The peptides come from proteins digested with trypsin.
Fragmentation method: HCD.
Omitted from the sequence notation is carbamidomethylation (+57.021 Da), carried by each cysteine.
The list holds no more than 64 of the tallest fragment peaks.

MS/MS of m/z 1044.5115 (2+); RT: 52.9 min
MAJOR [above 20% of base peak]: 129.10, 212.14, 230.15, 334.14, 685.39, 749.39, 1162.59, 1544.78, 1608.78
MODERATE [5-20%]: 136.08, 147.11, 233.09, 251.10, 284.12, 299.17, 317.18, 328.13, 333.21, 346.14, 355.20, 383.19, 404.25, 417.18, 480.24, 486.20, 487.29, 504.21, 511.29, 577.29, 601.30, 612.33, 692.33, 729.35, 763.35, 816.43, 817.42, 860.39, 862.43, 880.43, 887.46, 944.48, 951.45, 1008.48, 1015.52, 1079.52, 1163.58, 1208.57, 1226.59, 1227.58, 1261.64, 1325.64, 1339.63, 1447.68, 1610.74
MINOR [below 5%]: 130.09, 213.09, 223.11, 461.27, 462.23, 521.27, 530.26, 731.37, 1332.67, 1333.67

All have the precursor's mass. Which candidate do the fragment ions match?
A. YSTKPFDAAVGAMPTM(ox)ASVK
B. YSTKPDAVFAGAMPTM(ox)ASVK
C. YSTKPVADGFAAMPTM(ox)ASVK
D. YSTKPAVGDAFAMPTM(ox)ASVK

Option: B; peptide: YSTKPDAVFAGAMPTM(ox)ASVK.

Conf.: high
Assignments: y1-H2O (129.10) | y1-NH3 (130.09) | imm. Y (136.08) | y1 (147.11) | a2 (223.11) | b2-H2O (233.09) | b2 (251.10) | internal-PDA (284.12) | internal-STK-H2O (299.17) | internal-STK (317.18) | internal-PTM(ox)-H2O (328.13) | y3 (333.21) | b3-H2O (334.14) | internal-PTM(ox) (346.14) | internal-PDAV (383.19) | y4 (404.25) | internal-PTM(ox)A (417.18) | b4-H2O (462.23) | b4 (480.24) | y5-CH4SO (487.29) | internal-PTM(ox)AS (504.21) | internal-PDAVF (530.26) | b5 (577.29) | internal-PDAVFA (601.30) | y7-CH4SO (685.39) | b6 (692.33) | y7-H2O (731.37) | y7 (749.39) | b7 (763.35) | y8-CH4SO (816.43) | b8 (862.43) | y8 (880.43) | y10-CH4SO (944.48) | y10 (1008.48) | y11-CH4SO (1015.52) | y11 (1079.52) | y12-CH4SO (1162.59) | y12-H2O (1208.57) | y12 (1226.59) | b13 (1339.63) | y16-CH4SO (1544.78) | y16 (1608.78)